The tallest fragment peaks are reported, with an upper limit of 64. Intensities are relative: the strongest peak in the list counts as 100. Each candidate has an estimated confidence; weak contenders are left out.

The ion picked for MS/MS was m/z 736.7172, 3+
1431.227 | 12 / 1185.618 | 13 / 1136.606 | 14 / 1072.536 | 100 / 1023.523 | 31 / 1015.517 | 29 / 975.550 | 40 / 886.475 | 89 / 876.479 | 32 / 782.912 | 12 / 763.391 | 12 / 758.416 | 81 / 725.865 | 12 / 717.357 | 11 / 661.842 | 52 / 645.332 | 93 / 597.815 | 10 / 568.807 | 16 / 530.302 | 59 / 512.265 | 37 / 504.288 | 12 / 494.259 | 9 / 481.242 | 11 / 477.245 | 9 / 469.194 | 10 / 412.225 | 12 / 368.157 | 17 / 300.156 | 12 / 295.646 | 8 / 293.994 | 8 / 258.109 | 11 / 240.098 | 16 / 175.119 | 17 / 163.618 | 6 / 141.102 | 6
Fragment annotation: 175.119 [y1] | 240.098 [internal EQ-H2O] | 258.109 [internal EQ] | 300.156 [internal VAE] | 412.225 [b7^2] | 512.265 [b9^2] | 530.302 [y4] | 568.807 [b10^2] | 645.332 [y5] | 661.842 [b12^2] | 717.357 [b13-NH3^2] | 725.865 [b13^2] | 758.416 [y6] | 886.475 [y7] | 1015.517 [y8] | 1023.523 [b9] | 1072.536 [y9] | 1136.606 [b10] | 1185.618 [y10]
Interpretation: [Carbamyl]-KKHADTVAELGEQIDNLQR
Conf.: 85%
Other possibilities: anything else 15%
PTMs: carbamylation on the N-terminus; Bond coverage: 9 of 18; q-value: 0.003; From protein: Myosin, heavy polypeptide 13, skeletal muscle (Myh13, B1AR69); Position in protein: 1198-1216; Organism: Mus musculus; Neutral mass: 2207.130 Da; Stretches of unproven order: K1-V7, A8-E9, N16-Q18

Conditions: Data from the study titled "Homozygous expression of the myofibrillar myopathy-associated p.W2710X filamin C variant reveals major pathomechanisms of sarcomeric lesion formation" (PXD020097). The sample material stems from Mus musculus. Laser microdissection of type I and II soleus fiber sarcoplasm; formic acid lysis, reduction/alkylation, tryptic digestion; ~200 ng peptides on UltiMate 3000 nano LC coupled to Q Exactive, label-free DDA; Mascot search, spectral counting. Experimental condition: material: soleus muscle fiber sarcoplasm, laser-microdissected; extract: tryptic digest. Peptides were generated by digestion with trypsin. The mass spectrometer was Q Exactive.